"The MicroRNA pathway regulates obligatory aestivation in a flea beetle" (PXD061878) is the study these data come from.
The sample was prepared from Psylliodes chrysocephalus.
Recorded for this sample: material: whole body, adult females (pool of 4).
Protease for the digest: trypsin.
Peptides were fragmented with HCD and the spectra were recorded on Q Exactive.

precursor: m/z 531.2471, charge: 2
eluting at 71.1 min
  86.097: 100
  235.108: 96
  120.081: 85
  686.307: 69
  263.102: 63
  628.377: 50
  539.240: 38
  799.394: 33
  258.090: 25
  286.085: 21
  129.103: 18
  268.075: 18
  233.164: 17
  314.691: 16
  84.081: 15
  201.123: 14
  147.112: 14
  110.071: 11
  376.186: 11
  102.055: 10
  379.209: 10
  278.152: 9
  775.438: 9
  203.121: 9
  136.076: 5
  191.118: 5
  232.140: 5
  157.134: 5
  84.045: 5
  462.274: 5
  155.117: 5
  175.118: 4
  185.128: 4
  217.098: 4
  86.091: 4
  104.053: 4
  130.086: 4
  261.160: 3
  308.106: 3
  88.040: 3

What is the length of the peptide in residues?
8 residues long.

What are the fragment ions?
175.118 (y1) | 232.140 (y2) | 379.209 (y3) | 539.240 (y4) | 686.307 (y5) | 799.394 (y6) | 263.102 (b2) | 376.186 (b3) | 88.040 (a1) | 235.108 (a2) | 233.164 (int FL-CO) | 261.160 (int FL) | 308.106 (int FC[+57.0215]) | 86.097 (L/I immonium) | 120.081 (F immonium)

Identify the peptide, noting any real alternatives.
DFLFC[+57.0215]FGR
Confidence in the match: 0.99
Runners-up: none in contention

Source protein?
Uncharacterized protein (PSYICH_LOCUS13300, A0A9P0GLH8), residues 85 to 92.